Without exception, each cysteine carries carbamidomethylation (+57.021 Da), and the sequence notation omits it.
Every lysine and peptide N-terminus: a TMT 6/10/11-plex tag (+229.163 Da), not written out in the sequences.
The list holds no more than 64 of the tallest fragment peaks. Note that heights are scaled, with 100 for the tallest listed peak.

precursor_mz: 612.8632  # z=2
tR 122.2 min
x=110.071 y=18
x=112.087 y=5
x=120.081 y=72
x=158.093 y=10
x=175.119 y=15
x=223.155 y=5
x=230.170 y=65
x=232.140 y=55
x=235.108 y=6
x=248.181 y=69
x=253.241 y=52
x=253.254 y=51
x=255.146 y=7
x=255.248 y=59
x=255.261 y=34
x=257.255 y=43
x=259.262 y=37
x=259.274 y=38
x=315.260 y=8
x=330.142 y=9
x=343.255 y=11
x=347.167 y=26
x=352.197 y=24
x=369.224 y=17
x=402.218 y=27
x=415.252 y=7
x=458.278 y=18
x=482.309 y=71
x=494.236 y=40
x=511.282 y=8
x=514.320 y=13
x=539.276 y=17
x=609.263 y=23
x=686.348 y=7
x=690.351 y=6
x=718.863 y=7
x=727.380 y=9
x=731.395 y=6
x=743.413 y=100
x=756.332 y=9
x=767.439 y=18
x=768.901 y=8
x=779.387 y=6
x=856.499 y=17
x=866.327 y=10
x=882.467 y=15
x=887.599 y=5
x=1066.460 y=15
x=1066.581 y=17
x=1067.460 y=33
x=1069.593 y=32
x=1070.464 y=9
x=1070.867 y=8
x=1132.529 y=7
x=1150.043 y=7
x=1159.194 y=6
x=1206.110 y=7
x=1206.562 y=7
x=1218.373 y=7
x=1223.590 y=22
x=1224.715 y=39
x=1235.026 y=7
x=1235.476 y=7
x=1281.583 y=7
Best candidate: IDLGDIPPR [0.99]
Modifications: only the fixed ones; Elemental formula: C52[13C]4H94N13[15N]O16; Precursor mass error: +3.4 ppm; Backbone bonds with an ion: 5 of 8; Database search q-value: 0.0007; From protein: Extended synaptotagmin-2 (MGAL_10B067209, A0A8B6FLN2); Position in protein: 41-49; Neutral mass: 1223.712 Da; Residues the ladder does not order: L3-D5
Explained peaks: 743.413: b5, 482.309: y4, 230.170: whole tag, 1224.715: precursor, 352.197: y3-NH3, 458.278: b2, 767.439: y7, 856.499: b6, 369.224: y3, 175.119: y1, 882.467: y8, 343.255: b1, 158.093: y1-NH3, 315.260: a1, 255.146: y2-NH3, 112.087: imm. R-NH3

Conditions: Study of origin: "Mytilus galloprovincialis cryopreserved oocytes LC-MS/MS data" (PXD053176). Organism: Mytilus galloprovincialis. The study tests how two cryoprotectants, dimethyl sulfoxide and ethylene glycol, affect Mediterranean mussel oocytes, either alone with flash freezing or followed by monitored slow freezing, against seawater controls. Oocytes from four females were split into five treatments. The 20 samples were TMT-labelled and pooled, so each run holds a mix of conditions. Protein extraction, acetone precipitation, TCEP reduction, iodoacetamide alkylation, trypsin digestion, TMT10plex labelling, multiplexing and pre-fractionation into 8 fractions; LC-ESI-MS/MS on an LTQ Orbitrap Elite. The proteins were cleaved with trypsin. Acquisition instrument: LTQ Orbitrap Elite.